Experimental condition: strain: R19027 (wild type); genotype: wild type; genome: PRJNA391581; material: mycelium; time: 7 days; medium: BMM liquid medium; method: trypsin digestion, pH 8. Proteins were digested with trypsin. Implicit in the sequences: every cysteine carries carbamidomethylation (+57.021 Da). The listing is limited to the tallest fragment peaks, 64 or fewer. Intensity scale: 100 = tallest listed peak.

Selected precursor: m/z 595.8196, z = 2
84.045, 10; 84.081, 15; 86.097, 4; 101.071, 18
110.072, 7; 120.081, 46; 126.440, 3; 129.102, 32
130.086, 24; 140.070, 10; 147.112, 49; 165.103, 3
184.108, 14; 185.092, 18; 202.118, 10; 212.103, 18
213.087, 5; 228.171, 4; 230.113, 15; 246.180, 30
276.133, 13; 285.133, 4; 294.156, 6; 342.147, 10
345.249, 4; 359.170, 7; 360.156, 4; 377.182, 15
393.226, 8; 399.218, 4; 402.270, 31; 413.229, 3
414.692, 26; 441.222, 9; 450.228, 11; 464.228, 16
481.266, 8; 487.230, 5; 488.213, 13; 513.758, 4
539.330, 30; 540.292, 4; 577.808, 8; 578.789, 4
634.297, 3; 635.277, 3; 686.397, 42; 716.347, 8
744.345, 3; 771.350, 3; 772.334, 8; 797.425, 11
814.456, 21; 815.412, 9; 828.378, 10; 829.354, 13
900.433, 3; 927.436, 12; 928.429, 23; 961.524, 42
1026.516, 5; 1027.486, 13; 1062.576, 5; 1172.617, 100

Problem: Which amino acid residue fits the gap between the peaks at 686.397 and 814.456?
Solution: A residue mass of 128.059, that of glutamine (Q), matches the observed gap of 128.059.

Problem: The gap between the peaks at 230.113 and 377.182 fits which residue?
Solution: The two peaks differ by 147.069; this matches phenylalanine (F), residue mass 147.068.

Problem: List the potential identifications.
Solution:
1) QTFQFHGVVK (almost certain, 99%)

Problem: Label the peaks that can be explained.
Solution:
imm(Q-NH3) 84.045
imm(K-NH3) 84.081
a1 101.071
imm(H) 110.072
imm(F) 120.081
y1-H2O 129.102
y1-NH3 130.086
y1 147.112
a2 202.118
b2-H2O 212.103
b2-NH3 213.087
y2-H2O 228.171
b2 230.113
y2 246.180
internal FQ 276.133
internal FH 285.133
internal HGV 294.156
y3 345.249
b3-H2O 359.170
b3-NH3 360.156
b3 377.182
internal HGVV 393.226
y7-NH3 2+ 399.218
y4 402.270
b7-H2O 2+ 414.692
internal FHGV 441.222
b8-H2O 2+ 464.228
y8 2+ 481.266
b4-H2O 487.230
b4-NH3 488.213
b9-H2O 2+ 513.758
y5 539.330
b5-H2O 634.297
b5-NH3 635.277
y6 686.397
b6-H2O 771.350
b6-NH3 772.334
y7-NH3 797.425
y7 814.456
b7-H2O 828.378
b7-NH3 829.354
b8-NH3 928.429
y8 961.524
b9-H2O 1026.516
y9 1062.576

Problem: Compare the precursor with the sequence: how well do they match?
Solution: Error in ppm: +0.2 (calculated m/z 595.8195).

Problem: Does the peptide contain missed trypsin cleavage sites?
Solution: No site was missed.

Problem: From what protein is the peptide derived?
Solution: Sulfite reductase [NADPH] subunit beta (SMACR_07163, A0A8S8ZTY8), residues 1068 to 1077.